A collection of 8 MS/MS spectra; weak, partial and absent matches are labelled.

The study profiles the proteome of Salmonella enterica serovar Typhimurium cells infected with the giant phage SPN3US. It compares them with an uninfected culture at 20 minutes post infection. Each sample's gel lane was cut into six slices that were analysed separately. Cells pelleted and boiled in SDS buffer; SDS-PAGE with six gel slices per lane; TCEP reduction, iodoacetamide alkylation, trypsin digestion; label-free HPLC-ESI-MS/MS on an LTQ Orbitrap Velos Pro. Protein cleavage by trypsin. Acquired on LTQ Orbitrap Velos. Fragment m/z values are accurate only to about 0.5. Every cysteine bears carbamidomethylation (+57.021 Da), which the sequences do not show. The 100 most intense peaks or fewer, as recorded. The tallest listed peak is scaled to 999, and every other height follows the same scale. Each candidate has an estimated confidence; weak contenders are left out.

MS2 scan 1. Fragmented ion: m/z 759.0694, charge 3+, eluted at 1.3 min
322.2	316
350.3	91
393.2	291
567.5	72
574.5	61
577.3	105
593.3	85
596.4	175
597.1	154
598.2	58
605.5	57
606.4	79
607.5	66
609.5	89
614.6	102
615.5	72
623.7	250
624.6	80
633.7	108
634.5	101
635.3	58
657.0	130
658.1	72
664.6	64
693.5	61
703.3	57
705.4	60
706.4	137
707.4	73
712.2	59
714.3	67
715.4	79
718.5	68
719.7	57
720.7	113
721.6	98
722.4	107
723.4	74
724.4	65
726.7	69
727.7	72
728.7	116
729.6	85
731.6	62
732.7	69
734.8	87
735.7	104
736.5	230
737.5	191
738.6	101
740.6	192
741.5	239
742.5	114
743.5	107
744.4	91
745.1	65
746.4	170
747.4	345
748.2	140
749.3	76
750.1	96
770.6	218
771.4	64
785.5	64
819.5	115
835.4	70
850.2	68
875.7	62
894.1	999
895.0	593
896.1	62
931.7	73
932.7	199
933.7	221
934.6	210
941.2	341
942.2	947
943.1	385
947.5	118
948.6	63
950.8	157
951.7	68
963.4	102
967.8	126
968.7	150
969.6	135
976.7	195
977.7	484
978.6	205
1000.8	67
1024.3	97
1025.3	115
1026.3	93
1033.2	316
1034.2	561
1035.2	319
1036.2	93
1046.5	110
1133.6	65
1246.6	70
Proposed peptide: no reliable match

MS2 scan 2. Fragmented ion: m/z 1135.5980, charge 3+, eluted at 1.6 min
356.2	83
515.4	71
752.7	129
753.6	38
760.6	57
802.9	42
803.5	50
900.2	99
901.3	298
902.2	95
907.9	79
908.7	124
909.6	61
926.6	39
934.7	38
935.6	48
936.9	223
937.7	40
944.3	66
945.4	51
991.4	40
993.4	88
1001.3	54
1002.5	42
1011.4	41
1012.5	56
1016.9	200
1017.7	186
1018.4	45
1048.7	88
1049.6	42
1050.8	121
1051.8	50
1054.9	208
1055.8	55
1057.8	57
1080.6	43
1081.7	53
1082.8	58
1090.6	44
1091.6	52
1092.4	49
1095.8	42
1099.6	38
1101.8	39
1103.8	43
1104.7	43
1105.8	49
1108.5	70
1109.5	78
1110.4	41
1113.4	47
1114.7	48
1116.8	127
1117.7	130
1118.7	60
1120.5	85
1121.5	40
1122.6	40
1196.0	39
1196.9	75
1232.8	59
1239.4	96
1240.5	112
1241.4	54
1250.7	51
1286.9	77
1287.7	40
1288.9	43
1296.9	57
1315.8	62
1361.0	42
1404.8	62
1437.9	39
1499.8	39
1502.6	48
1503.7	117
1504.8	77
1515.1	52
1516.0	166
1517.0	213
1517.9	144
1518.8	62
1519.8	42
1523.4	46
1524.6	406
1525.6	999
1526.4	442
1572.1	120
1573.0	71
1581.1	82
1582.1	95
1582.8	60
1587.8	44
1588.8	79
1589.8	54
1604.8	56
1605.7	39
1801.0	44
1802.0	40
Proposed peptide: NQLPSGSELSLYDIAP[+15.9949]VTPGVAVDLSHIPTAVK (prob. 30%) / NQLPSGSELSLYDIAPVTP[+15.9949]GVAVDLSHIPTAVK (prob. 10%) / other (prob. 60%)
Localization is not certain.
Labelled peaks (first sequence): b3+ (356.2), y5+ (515.4), y15++ (752.7), y18-H2O++ (900.2), b17++ (901.3), b9+ (926.6), y27+++ (936.9), y20++ (1001.3), y31+++ (1054.9), y10+ (1080.6), y23++ (1196.9), y24++ (1240.5), y12+ (1250.7), y25++ (1296.9), y15+ (1503.7), y15+ 13C (1504.8), y30++ (1525.6), y31++ (1582.1), b15+ (1588.8), b15+ 13C (1589.8), y16+ (1604.8), y16+ 13C (1605.7), b17+ (1801.0), b17+ 13C (1802.0)

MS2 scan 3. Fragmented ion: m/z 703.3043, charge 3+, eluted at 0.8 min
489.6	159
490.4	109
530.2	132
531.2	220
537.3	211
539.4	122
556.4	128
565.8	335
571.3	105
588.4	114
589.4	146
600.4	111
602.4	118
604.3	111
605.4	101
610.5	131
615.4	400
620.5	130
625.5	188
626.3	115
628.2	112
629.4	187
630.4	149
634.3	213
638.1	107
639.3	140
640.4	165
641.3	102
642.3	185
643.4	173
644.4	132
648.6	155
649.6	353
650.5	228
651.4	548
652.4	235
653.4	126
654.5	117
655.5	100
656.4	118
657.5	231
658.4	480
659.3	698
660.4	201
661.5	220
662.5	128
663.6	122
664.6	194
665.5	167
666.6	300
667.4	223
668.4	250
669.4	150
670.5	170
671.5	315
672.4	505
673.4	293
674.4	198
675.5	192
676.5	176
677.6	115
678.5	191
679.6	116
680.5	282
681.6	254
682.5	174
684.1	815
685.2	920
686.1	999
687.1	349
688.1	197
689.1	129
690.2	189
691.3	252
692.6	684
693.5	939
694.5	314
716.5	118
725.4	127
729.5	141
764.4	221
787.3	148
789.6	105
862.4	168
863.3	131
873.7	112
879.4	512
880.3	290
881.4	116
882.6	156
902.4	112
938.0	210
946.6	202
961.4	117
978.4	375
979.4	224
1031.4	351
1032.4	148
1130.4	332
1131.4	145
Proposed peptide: SEQN[+0.9840]AQGADEVVDLNNEM[+15.9949]K (prob. 40%) / SEQ[+0.9840]NAQGADEVVDLNNEM[+15.9949]K (prob. 30%) / SEQNAQ[+0.9840]GADEVVDLNNEM[+15.9949]K (prob. 25%)
Localization is not certain.
Labelled peaks (first sequence): b5+ (531.2), y4+ (537.3), y9++ (539.4), b11++ (565.8), b12++ (615.4), y5+ (651.4), y5+ 13C (652.4), b6+ (659.3), b6+ 13C (660.4), y11++ (661.5), y13++ (725.4), b14++ (729.5), y6+ (764.4), b8+ (787.3), y14++ (789.6), y7-NH3+ (862.4), y7+ (879.4), y7+ 13C (880.3), y16++ (882.6), b9+ (902.4), y17++ (946.6), y8-NH3+ (961.4), y8+ (978.4), y8+ 13C (979.4), b10+ (1031.4), b10+ 13C (1032.4), b11+ (1130.4), b11+ 13C (1131.4)

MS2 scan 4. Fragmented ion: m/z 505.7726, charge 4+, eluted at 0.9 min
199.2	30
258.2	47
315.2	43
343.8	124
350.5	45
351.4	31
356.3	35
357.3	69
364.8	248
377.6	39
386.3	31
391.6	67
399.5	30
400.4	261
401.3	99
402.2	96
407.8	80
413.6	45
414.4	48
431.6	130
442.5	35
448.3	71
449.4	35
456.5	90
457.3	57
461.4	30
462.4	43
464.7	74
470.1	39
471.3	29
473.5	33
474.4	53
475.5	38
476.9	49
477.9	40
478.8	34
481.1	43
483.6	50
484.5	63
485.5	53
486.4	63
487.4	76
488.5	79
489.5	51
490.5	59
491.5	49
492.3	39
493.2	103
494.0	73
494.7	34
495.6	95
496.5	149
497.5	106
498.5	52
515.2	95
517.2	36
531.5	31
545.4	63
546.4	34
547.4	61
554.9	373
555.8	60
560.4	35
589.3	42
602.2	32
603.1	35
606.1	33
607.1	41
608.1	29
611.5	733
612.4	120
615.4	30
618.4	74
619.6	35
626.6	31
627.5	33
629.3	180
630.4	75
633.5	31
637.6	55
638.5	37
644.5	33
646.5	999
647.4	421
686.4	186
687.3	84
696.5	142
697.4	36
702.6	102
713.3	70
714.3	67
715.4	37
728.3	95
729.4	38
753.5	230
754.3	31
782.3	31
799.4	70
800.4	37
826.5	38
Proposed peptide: RNMINVALNN[+0.9840]GTLQHPVK (prob. 70%) / RNMINVALN[+0.9840]NGTLQHPVK (prob. 20%) / RNMINVALNNGTLQ[+0.9840]HPVK (prob. 5%)
Localization is not certain.
Labelled peaks (first sequence): b6++ (364.8), b7++ (400.4), b4+ (515.2), y10++ (554.9), y11++ (611.5), b5+ (629.3), b5+ 13C (630.4), y12++ (646.5), y13++ (696.5), b6+ (728.3), b6+ 13C (729.4), y14++ (753.5), b7+ (799.4), b7+ 13C (800.4)

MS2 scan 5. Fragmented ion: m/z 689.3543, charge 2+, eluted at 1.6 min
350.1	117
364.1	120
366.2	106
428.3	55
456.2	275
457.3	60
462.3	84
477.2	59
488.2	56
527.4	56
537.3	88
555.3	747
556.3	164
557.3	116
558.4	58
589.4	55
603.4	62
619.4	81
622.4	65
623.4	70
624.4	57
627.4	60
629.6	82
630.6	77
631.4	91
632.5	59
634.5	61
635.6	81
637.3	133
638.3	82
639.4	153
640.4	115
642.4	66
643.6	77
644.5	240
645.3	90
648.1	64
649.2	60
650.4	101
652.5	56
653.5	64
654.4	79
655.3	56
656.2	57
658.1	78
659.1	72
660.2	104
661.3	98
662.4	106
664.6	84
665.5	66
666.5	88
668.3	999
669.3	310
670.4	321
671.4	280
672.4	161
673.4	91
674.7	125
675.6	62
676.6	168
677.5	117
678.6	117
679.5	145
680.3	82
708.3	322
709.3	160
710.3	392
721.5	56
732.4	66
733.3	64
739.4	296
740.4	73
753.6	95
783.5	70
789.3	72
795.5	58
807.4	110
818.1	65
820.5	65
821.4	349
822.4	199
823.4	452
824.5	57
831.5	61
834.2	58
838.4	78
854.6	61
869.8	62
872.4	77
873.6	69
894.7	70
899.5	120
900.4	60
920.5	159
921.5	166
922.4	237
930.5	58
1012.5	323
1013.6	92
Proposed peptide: GDLGLVIACLP[+15.9949]YA (prob. 70%) / other (prob. 30%)
Labelled peaks: y3+ (366.2), b5+ (456.2), b5+ 13C (457.3), b6-H2O+ (537.3), b6+ (555.3), b6+ 13C (556.3), y5+ (639.4), b7-H2O+ (650.4), b7+ (668.3), b7+ 13C (669.3), y6+ (710.3), b8-H2O+ (721.5), b8+ (739.4), b8+ 13C (740.4), y7+ (823.4), y7+ 13C (824.5), b9+ (899.5), b9+ 13C (900.4), y8+ (922.4), b10+ (1012.5), b10+ 13C (1013.6)

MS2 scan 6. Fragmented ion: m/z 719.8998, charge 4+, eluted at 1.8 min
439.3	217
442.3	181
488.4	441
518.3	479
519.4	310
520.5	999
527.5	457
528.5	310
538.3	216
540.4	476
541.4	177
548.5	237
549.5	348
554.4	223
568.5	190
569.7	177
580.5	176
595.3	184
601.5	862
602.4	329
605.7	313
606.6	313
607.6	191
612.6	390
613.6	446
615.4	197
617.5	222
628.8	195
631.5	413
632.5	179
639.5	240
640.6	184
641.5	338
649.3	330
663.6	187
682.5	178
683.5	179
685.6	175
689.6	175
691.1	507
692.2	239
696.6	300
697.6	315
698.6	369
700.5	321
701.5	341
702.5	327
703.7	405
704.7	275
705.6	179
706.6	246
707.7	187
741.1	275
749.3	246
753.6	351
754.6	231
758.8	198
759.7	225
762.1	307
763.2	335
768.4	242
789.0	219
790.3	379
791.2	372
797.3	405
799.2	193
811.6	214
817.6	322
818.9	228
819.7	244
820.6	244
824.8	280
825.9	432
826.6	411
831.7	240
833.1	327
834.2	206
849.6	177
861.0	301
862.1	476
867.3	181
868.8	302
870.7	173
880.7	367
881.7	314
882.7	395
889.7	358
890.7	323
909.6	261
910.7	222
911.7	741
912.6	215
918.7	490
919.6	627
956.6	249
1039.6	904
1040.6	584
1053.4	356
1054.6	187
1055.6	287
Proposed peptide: unassigned

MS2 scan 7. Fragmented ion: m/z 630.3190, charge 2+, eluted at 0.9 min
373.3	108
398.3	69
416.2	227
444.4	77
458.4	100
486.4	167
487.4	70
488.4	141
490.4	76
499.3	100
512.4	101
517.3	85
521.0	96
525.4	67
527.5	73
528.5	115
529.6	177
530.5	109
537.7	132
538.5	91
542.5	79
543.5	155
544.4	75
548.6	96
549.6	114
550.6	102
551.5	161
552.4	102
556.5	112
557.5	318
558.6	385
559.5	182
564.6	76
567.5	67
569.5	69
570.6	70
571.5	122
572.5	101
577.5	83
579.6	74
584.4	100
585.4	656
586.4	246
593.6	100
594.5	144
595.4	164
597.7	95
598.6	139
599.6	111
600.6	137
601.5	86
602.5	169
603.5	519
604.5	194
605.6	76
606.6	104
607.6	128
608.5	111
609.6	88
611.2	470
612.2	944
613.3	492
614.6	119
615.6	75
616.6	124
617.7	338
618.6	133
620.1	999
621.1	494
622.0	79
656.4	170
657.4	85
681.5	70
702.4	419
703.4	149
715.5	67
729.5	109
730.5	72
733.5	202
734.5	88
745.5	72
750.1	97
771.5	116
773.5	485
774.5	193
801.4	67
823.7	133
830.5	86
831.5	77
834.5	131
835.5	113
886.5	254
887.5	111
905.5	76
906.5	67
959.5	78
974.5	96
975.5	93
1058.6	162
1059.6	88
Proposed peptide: ALGMLAVDNQAR with an M+1 precursor (prob. 75%) / ALGMLAVDN[+0.9840]QAR (prob. 5%) / other (prob. 20%)
Deamidation and a 13C precursor both add about 1 Da.
Labelled peaks (first sequence): b4+ (373.3), a5+ (458.4), b5+ (486.4), b5+ 13C (487.4), y4+ (488.4), b6+ (557.5), y11++ (594.5), y5+ (603.5), y5+ 13C (604.5), b7+ (656.4), b7+ 13C (657.4), y6+ (702.4), y6+ 13C (703.4), b8+ (771.5), y7+ (773.5), y7+ 13C (774.5), y8+ (886.5), y8+ 13C (887.5)

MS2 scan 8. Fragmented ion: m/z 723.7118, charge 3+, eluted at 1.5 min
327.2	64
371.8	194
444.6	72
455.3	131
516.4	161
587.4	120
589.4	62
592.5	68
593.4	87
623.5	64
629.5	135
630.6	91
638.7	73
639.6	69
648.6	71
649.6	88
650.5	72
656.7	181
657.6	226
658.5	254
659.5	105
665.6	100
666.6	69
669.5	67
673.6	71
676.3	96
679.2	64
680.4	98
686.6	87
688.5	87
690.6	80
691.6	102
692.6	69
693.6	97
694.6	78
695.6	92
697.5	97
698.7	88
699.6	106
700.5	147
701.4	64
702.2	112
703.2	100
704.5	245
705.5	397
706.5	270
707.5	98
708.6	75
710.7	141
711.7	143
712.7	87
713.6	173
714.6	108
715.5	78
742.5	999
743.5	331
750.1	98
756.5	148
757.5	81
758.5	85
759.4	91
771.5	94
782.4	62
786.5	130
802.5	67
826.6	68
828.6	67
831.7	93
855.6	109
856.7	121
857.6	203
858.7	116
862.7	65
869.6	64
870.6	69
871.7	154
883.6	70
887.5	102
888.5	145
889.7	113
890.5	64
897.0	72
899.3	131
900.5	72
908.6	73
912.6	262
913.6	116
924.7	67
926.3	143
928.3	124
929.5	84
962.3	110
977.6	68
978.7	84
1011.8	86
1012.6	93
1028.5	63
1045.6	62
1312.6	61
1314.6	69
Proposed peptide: NVLQPIGW[+15.9949]DAFGLPAEGAAVK (prob. 35%) / other (prob. 65%)
Labelled peaks: b3+ (327.2), b4+ (455.3), y13++ (623.5), b11++ (629.5), b6+ (665.6), b7-H2O+ (704.5), b13-H2O++ or b7-NH3+ (705.5), y8+ (742.5), y8+ 13C (743.5), y9+ (855.6), y10+ (912.6), y10+ 13C (913.6), b8+ (924.7), y19++ (978.7), b12+ (1314.6)